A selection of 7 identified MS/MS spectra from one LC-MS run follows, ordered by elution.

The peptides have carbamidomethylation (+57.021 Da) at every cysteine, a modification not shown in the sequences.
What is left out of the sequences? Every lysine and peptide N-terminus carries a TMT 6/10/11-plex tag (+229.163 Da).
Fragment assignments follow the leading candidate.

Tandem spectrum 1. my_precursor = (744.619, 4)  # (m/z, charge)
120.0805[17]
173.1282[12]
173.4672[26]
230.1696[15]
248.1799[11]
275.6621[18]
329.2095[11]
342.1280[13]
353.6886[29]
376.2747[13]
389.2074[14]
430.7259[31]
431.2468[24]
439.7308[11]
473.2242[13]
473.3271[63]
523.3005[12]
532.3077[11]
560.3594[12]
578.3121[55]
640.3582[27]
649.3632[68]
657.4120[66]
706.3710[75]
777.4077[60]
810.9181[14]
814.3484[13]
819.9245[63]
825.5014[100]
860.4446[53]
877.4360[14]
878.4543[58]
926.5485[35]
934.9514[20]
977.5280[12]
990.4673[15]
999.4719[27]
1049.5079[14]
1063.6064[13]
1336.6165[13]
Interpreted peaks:
* 376.2747 = y1 +K
* 473.3271 = y2 +P
* 560.3594 = y3 +S
* 657.4120 = y4 +P
* 329.2095 = y4(2+)
* 825.5014 = y6 +PA
* 926.5485 = y7 +T
* 1063.6064 = y8 +H
* 532.3077 = y8(2+)
* 649.3632 = y10(2+) +PH
* 819.9245 = y13(2+) +PED
* 877.4360 = y14(2+) +D
* 934.9514 = y15(2+) +D
* 999.4719 = y16(2+) +E
* 431.2468 = b2 +NS
* 578.3121 = b3 +F
* 706.3710 = b4 +Q
* 777.4077 = b5 +A
* 878.4543 = b6 +T
* 977.5280 = b7 +V
* 1336.6165 = b10 +EDD
* 523.3005 = y8-H2O(2+)
* 640.3582 = y10-H2O(2+)
* 810.9181 = y13-H2O(2+)
* 990.4673 = y16-H2O(2+)
* 860.4446 = b6-H2O
* 342.1280 = internal-DPE
* 473.2242 = internal-PHHT
* 120.0805 = imm(F)
* 230.1696 = tag ion
Proposed sequence: NSFQATVEDDPEDPHHTPAPSPK selected as M+1
How sure: 99%
Alternative assignments: -
Modified residues: only the fixed ones; Protein match: Putative heat shock protein (CTHT_0021290, G0S8C8); Protein's organism: Chaetomium thermophilum; Order not shown by the fragments: N1-S2, P11-D13, P14-H15, P18-A19

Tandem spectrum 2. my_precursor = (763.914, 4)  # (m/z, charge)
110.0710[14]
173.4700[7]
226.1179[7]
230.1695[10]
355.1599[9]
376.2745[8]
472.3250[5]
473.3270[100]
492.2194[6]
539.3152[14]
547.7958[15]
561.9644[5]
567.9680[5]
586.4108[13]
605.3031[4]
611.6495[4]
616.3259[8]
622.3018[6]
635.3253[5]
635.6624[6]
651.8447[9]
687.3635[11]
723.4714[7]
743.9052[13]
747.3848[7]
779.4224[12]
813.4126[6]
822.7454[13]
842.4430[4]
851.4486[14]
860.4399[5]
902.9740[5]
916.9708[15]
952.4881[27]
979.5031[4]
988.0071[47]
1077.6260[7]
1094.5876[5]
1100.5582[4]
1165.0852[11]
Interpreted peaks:
* 376.2745 = y1 +K
* 473.3270 = y2 +P
* 586.4108 = y3 +I
* 723.4714 = y4 +H
* 1077.6260 = y7 +PQE
* 539.3152 = y7(2+)
* 622.3018 = b3 +YND
* 1094.5876 = b5 +KD
* 547.7958 = b5(2+)
* 616.3259 = b6(2+) +H
* 651.8447 = b7(2+) +A
* 687.3635 = b8(2+) +A
* 743.9052 = b9(2+) +L
* 779.4224 = b10(2+) +A
* 851.4486 = b12(2+) +SG
* 567.9680 = b12(3+)
* 916.9708 = b13(2+) +M
* 611.6495 = b13(3+)
* 952.4881 = b14(2+) +A
* 635.3253 = b14(3+)
* 988.0071 = b15(2+) +A
* 1100.5582 = b17(2+) +PQ
* 1165.0852 = b18(2+) +E
* 822.7454 = b19(3+) +H
* 860.4399 = b20(3+) +I
* 842.4430 = b12-H2O(2+)
* 226.1179 = internal-PQ
* 355.1599 = internal-PQE
* 492.2194 = internal-PQEH
* 605.3031 = internal-PQEHI
* 110.0710 = imm(H)
* 230.1695 = tag ion
* 635.6624 = b14(3+) 13C
Proposed sequence: YNDKDHAALASGMAAPQEHIPK selected as M+1
How sure: 99%
Alternative assignments: -
Modified residues: only the fixed ones; Protein match: Hyaluronan/mRNA-binding protein domain-containing protein (CTHT_0063180, G0SEB7); Protein's organism: Chaetomium thermophilum; Order not shown by the fragments: Y1-D3, K4-D5, S11-G12, P16-Q17

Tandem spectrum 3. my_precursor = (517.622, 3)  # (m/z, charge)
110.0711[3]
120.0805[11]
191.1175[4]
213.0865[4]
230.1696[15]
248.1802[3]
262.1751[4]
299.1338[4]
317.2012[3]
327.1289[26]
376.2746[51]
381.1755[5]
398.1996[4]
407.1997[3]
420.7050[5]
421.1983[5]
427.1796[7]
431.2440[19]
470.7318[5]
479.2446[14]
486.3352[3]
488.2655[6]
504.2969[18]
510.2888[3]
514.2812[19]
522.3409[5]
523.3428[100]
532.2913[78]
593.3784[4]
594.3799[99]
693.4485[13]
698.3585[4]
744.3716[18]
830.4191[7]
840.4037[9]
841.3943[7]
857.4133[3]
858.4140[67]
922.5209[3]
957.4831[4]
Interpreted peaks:
* 376.2746 = y1 +K
* 523.3428 = y2 +F
* 262.1751 = y2(2+)
* 594.3799 = y3 +A
* 693.4485 = y4 +V
* 922.5209 = y6 +N(deam)N
* 510.2888 = y7(2+) +P
* 317.2012 = b1 +S
* 431.2440 = b2 +N
* 532.2913 = b3 +T
* 744.3716 = b5 +PN(deam)
* 858.4140 = b6 +N
* 957.4831 = b7 +V
* 514.2812 = b3-H2O
* 840.4037 = b6-H2O
* 841.3943 = b6-NH3
* 504.2969 = a3
* 830.4191 = a6
* 213.0865 = internal-PN(deam)
* 327.1289 = internal-PN(deam)N
* 120.0805 = imm(F)
* 230.1696 = tag ion
Proposed sequence: SNTPN(deam)NVAFK
How sure: 95%
Alternative assignments: -
Modified residues: deamidation on N5; Protein match: Mitochondrial outer membrane protein porin (CTHT_0063120, G0SEB1); Protein's organism: Chaetomium thermophilum; Order not shown by the fragments: none

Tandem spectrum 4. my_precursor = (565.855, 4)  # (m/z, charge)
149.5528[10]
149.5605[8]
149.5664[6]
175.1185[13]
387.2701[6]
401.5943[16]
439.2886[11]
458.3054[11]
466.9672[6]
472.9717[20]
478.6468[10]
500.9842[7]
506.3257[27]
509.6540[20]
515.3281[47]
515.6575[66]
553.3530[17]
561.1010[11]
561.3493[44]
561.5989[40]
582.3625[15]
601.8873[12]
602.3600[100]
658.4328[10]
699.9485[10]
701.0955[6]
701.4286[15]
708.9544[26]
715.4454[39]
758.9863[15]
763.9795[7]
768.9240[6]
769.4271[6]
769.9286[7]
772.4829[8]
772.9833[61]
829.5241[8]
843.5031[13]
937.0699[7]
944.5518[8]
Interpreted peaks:
* 175.1185 = y1 +R
* 387.2701 = y3 +VI
* 458.3054 = y4 +A
* 515.3281 = y5 +G
* 602.3600 = y6 +S
* 715.4454 = y7 +I
* 843.5031 = y8 +Q
* 944.5518 = y9 +T
* 601.8873 = b4(2+)
* 401.5943 = b4(3+)
* 658.4328 = b5(2+) +L
* 439.2886 = b5(3+)
* 708.9544 = b6(2+) +T
* 472.9717 = b6(3+)
* 772.9833 = b7(2+) +Q
* 515.6575 = b7(3+)
* 829.5241 = b8(2+) +I
* 553.3530 = b8(3+)
* 582.3625 = b9(3+) +S
* 937.0699 = b11(2+) +GA
* 699.9485 = b6-H2O(2+)
* 763.9795 = b7-H2O(2+)
* 561.1010 = precursor-H2O(4+)
* 561.3493 = precursor-NH3(4+)
* 561.5989 = precursor-NH3(4+) 13C
Proposed sequence: KKEELTQISGAVIR selected as M+1
How sure: 99%
Alternative assignments: -
Modified residues: only the fixed ones; Protein match: Methylthioribose-1-phosphate isomerase (MRI1, G0RXR7); Protein's organism: Chaetomium thermophilum; Order not shown by the fragments: K1-E4, V12-I13

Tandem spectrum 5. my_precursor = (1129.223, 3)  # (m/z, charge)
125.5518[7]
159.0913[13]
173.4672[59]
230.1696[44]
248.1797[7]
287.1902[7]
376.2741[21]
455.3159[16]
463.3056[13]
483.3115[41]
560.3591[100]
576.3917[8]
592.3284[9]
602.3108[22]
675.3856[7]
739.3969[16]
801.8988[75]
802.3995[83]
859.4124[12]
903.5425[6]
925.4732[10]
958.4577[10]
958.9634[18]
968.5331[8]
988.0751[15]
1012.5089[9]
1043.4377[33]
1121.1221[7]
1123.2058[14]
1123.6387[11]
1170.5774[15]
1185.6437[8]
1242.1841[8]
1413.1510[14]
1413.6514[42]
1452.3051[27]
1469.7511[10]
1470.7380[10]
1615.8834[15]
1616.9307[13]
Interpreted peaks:
* 376.2741 = y1 +K
* 463.3056 = y2 +S
* 560.3591 = y3 +P
* 675.3856 = y4 +D
* 602.3108 = y8(2+)
* 801.8988 = y12(2+)
* 859.4124 = y13(2+) +N(deam)
* 958.4577 = y15(2+) +PT
* 592.3284 = b4
* 739.3969 = b5 +F
* 925.4732 = b6 +W
* 1012.5089 = b7 +S
* 1170.5774 = b9 +GT
* 1469.7511 = b11 +WL
* 1413.1510 = b23(2+)
* 1123.2058 = precursor-NH3(3+)
* 159.0913 = imm(W)
* 230.1696 = tag ion
* 802.3995 = y12(2+) 13C
* 958.9634 = y15(2+) 13C
* 1413.6514 = b23(2+) 13C
Proposed sequence: TGFGFWSGTWLPTN(deam)GLNDRNEEDPSK selected as M+1
How sure: 85%
Alternative assignments: -
Modified residues: deamidation on N14; Protein match: Mannosyltransferase (CTHT_0036170, G0S7A6); Protein's organism: Chaetomium thermophilum; Order not shown by the fragments: T1-G4, G8-T9, W10-L11, P12-T13, G15-D18, R19-E22

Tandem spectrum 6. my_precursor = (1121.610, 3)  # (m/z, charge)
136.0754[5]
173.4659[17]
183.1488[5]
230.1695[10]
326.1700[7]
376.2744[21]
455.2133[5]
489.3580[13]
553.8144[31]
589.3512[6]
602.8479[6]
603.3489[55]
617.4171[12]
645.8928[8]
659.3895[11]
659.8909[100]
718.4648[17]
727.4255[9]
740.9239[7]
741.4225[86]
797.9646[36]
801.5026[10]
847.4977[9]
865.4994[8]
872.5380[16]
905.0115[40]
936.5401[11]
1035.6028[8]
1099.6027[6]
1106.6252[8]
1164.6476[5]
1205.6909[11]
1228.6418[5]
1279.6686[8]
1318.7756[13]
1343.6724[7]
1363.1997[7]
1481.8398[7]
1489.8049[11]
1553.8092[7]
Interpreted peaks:
* 376.2744 = y1 +K
* 489.3580 = y2 +L
* 617.4171 = y3 +Q
* 718.4648 = y4 +T
* 865.4994 = y5 +M(ox)
* 936.5401 = y6 +A
* 1099.6027 = y7 +Y
* 1228.6418 = y8 +E
* 1343.6724 = y9 +D
* 1553.8092 = y11 +PI
* 1106.6252 = b5
* 553.8144 = b5(2+)
* 1205.6909 = b6 +V
* 603.3489 = b6(2+)
* 1318.7756 = b7 +L
* 659.8909 = b7(2+)
* 1481.8398 = b8 +Y
* 741.4225 = b8(2+)
* 797.9646 = b9(2+) +L
* 847.4977 = b10(2+) +V
* 905.0115 = b11(2+) +D
* 801.5026 = y5-CH4SO
* 872.5380 = y6-CH4SO
* 1035.6028 = y7-CH4SO
* 1164.6476 = y8-CH4SO
* 1279.6686 = y9-CH4SO
* 1489.8049 = y11-CH4SO
* 326.1700 = internal-DPI
* 455.2133 = internal-PIDE
* 136.0754 = imm(Y)
* 230.1695 = tag ion
Proposed sequence: EKNFEVLYLVDPIDEYAM(ox)TQLK selected as M+1
How sure: 99%
Alternative assignments: -
Modified residues: oxidation on M18; Protein match: Heat shock protein hsp90-like protein (CTHT_0068330, G0SH15); Protein's organism: Chaetomium thermophilum; Order not shown by the fragments: E1-E5, P12-I13

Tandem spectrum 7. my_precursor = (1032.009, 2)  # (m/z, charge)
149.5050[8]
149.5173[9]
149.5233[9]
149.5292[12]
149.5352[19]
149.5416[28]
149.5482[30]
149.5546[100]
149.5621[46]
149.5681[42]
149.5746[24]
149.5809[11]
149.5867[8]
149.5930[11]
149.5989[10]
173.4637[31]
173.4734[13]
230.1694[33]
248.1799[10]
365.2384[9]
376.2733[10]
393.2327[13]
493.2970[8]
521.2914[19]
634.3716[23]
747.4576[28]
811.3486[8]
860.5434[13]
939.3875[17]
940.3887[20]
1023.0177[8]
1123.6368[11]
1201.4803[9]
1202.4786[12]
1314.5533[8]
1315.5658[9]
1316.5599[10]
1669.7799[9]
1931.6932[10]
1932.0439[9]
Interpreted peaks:
* 939.3875 = y8
* 1201.4803 = y10 +FD
* 1314.5533 = y11 +I
* 393.2327 = b1 +Y
* 521.2914 = b3 +GA
* 634.3716 = b4 +L
* 747.4576 = b5 +L
* 860.5434 = b6 +I
* 365.2384 = a1
* 493.2970 = a3
* 230.1694 = tag ion
* 940.3887 = y8 13C
* 1202.4786 = y10 13C
* 1315.5658 = y11 13C
* 1316.5599 = y11 13C2
Proposed sequence: YGALLIFDEVMCGMGR selected as M+2
How sure: 85%
Alternative assignments: -
Modified residues: only the fixed ones; Protein match: Aminotransferase-like protein (CTHT_0034100, G0S642); Protein's organism: Chaetomium thermophilum; Order not shown by the fragments: G2-A3, F7-D8, E9-R16

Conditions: Sample source (organism): Thermochaetoides thermophila. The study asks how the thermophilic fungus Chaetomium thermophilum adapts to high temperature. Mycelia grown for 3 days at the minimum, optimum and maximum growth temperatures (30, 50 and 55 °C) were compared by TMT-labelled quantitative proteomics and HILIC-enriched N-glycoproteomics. Sample conditions: strain: CGMCC 3.17990; material: mycelium; medium: CCM medium; time: 3 days growth; temperature: 30, 50 and 55 °C mixed in one TMT set; fraction: 2. Enzymatic digestion was performed using trypsin. Fragmentation was carried out by HCD, with Q Exactive Plus as the instrument.